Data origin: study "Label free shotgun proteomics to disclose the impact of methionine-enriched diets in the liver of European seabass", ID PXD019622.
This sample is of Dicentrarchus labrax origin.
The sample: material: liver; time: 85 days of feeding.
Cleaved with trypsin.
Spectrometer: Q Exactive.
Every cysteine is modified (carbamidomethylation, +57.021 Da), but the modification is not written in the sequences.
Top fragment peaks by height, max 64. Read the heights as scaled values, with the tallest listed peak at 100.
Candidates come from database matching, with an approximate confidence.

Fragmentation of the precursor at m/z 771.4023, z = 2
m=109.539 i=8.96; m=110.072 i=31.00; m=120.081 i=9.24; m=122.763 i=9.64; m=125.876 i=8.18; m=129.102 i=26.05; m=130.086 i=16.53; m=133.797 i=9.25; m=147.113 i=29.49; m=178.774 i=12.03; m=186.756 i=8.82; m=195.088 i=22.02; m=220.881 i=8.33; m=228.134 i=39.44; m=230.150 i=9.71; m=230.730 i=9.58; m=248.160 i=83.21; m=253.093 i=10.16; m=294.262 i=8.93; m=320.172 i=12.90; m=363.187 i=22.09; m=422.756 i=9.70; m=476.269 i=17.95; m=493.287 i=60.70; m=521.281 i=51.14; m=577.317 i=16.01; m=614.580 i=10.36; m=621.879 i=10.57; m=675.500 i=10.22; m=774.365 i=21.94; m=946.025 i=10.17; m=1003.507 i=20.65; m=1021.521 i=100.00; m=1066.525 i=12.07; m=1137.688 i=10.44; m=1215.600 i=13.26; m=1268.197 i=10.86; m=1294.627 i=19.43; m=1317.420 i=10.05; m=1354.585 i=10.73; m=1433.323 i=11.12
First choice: GGLVGHPAEFTIDTK - 99%
Modified residues: none; Precursor error: +1.0 ppm; Bonds covered: 8 of 14
What each peak is: [(147.11, "y1"), (248.16, "y2"), (363.19, "y3"), (476.27, "y4"), (577.32, "y5"), (1021.52, "y9"), (1215.60, "y11"), (228.13, "b3"), (521.28, "b6"), (1066.53, "b11"), (1294.63, "b13"), (129.10, "y1-H2O"), (130.09, "y1-NH3"), (230.15, "y2-H2O"), (1003.51, "y9-H2O"), (493.29, "a6"), (195.09, "internal-GH"), (110.07, "immonium H"), (120.08, "immonium F")]